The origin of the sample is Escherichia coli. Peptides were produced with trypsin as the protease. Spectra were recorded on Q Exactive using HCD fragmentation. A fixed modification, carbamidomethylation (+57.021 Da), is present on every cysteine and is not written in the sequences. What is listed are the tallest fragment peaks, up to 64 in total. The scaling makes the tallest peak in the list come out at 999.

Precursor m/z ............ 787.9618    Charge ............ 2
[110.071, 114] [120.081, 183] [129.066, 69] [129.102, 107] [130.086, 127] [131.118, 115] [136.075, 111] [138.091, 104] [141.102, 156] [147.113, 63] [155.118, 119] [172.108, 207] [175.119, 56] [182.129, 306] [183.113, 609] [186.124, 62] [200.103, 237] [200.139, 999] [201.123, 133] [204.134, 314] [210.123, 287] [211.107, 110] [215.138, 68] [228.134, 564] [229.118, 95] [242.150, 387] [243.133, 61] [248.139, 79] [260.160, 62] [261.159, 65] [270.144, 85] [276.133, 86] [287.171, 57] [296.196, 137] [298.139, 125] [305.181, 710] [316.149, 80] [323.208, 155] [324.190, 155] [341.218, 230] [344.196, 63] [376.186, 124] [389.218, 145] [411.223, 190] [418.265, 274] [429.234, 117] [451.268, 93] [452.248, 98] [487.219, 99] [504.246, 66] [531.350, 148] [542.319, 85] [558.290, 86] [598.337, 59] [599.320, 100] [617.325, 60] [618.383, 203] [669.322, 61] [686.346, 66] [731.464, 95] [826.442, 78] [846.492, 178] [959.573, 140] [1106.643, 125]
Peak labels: no ion series assigned
Leading candidate: no peptide assigned
Measured neutral mass: 1573.909 Da